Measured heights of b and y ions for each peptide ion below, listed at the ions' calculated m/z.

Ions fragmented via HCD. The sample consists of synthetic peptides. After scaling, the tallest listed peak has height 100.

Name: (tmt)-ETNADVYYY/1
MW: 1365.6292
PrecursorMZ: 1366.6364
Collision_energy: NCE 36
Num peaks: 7
359.213 17 b1
460.260 10 b2
574.303 15 b3
645.341 8 b4
760.367 100 b5
859.436 14 b6
1022.499 5 b7

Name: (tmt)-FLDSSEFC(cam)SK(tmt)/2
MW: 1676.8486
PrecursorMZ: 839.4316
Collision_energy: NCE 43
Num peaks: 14
376.276 89 y1
377.239 100 b1
463.308 39 y2
490.323 27 b2
605.350 89 b3
623.338 27 y3
692.382 19 b4
770.407 25 y4
779.414 25 b5
899.449 11 y5
908.456 31 b6
1055.525 11 b7
1073.513 18 y7
1301.625 9 y9

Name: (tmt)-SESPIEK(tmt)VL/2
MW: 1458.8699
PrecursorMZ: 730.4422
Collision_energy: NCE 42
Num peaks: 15
231.170 22 y2
317.202 57 b1
446.245 100 b2
533.277 82 b3
588.428 45 y3
615.361 46 b7^2
630.330 9 b4
664.895 14 b8^2
717.471 31 y4
743.414 31 b5
830.555 5 y5
872.456 44 b6
927.608 31 y6
1014.640 13 y7
1143.682 10 y8

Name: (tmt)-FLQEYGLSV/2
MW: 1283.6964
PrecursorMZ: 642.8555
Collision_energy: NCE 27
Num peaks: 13
118.086 8 y1
205.118 83 y2
318.202 3 y3
375.224 5 y4
377.239 2 b1
490.323 4 b2
538.287 3 y5
618.381 13 b3
747.424 52 b4
910.487 28 b5
967.509 100 b6
1080.593 56 b7
1167.625 8 b8

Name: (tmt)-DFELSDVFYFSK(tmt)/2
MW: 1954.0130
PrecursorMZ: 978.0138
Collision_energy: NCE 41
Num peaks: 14
345.197 69 b1
376.276 41 y1
463.308 30 y2
492.266 24 b2
610.376 25 y3
621.308 86 b3
734.392 26 b4
773.440 18 y4
920.508 7 y5
936.451 100 b6
1019.576 6 y6
1035.520 21 b7
1182.588 18 b8
1221.635 7 y8

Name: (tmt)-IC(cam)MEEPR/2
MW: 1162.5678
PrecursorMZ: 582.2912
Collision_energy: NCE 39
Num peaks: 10
175.119 27 y1
272.172 100 y2
343.254 16 b1
401.214 5 y3
503.285 16 b2
634.325 10 b3
661.297 3 y5
763.368 29 b4
821.328 9 y6
892.411 29 b5

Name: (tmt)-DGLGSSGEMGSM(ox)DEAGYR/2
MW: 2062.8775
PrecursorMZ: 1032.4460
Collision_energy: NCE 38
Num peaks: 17
175.119 37 y1
338.182 5 y2
345.197 61 b1
395.204 7 y3
402.219 37 b2
466.241 56 y4
515.303 39 b3
572.324 25 b4
595.283 100 y5
659.356 21 b5
710.310 12 y6
746.388 17 b6
803.410 10 b7
932.452 44 b8
1063.493 14 b9
1120.514 10 b10
1207.546 7 b11

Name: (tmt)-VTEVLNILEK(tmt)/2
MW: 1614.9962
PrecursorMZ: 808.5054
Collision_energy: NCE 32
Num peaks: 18
329.239 100 b1
376.276 94 y1
430.286 30 b2
505.318 56 y2
559.329 87 b3
618.402 75 y3
658.397 89 b4
731.486 32 y4
771.481 64 b5
845.529 64 y5
885.524 63 b6
958.613 62 y6
998.608 56 b7
1057.682 29 y7
1111.692 28 b8
1186.724 17 y8
1240.735 29 b9
1287.772 63 y9

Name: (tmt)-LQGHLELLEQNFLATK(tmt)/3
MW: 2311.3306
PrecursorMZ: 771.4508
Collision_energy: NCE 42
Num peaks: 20
333.200 67 b4^2
343.254 6 b1
376.276 19 y1
389.742 28 b5^2
454.264 100 b6^2
471.313 8 b2
477.323 24 y2
510.806 33 b7^2
528.334 17 b3
548.361 31 y3
567.348 4 b8^2
631.869 4 b9^2
661.445 14 y4
665.393 25 b4
778.477 5 b5
808.513 4 y5
907.520 9 b6
922.556 3 y6
1020.604 4 b7
1133.688 2 b8

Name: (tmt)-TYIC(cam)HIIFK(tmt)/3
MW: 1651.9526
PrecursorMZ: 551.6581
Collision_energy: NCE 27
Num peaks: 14
375.260 2 y4^2
376.276 14 y1
443.789 8 y5^2
452.731 100 b5^2
509.273 73 b6^2
523.344 48 y2
523.805 3 y6^2
565.815 30 b7^2
607.365 6 b3
636.428 75 y3
639.349 5 b8^2
749.512 13 y4
767.396 22 b4
904.455 10 b5

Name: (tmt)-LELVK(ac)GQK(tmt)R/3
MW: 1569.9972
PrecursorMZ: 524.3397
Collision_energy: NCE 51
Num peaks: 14
175.119 30 y1
343.254 27 b1
359.232 2 y4^2
472.297 100 b2
493.819 2 y6^2
550.361 2 y7^2
585.381 42 b3
614.882 2 y8^2
684.449 13 b4
717.457 5 y4
854.555 2 b5
887.562 6 y5
986.631 3 y6
1099.715 2 y7

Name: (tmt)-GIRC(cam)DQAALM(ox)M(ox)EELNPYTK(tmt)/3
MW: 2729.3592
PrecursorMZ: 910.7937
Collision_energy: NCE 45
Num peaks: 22
278.692 6 b3^2
287.192 12 b1
376.276 92 y1
400.276 27 b2
416.221 90 b5^2
477.323 100 y2
480.250 29 b6^2
515.769 42 b7^2
551.287 68 b8^2
556.377 11 b3
607.829 40 b9^2
640.387 39 y3
681.347 8 b10^2
716.407 4 b4
737.440 89 y4
815.407 22 y11^2
831.434 57 b5
851.482 16 y5
959.493 11 b6
1030.530 18 b7
1101.567 25 b8
1214.651 12 b9